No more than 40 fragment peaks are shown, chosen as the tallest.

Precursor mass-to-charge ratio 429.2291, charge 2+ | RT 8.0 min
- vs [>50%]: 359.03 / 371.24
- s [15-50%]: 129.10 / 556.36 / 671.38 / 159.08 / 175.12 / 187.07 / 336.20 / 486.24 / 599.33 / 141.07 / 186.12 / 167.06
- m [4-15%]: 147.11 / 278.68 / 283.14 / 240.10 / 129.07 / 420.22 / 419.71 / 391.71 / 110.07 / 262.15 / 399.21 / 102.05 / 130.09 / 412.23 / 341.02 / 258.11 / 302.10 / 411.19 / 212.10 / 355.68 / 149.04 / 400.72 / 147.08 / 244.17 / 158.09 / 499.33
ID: GEDGKPVR, firm
Formula: C35H60N12O13 | Theoretical neutral mass: 856.4403 Da | Mass error: +3.9 ppm | Protein: Inverted formin-2 (INF2, Q27J81) | Residues: 954-961 | Protein's organism: Homo sapiens | Order not shown by the fragments: P6-V7
Assignments:
m/z 102.05: imm. E
m/z 158.09: y1-17
m/z 159.08: a2
m/z 175.12: y1
m/z 186.12: internal-GK
m/z 187.07: b2
m/z 278.68: y5^2
m/z 302.10: b3
m/z 336.20: y6^2
m/z 371.24: y3
m/z 391.71: y7-18^2
m/z 400.72: y7^2
m/z 420.22: precursor-18^2
m/z 499.33: y4
m/z 556.36: y5
m/z 671.38: y6

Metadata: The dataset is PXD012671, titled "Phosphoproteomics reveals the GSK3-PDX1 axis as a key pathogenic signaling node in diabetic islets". Organisms in this study: Homo sapiens and Mus musculus. Experimental condition: material: pancreatic islets. Cleavage enzyme: trypsin. MS2 spectra: HCD, acquired on Q Exactive.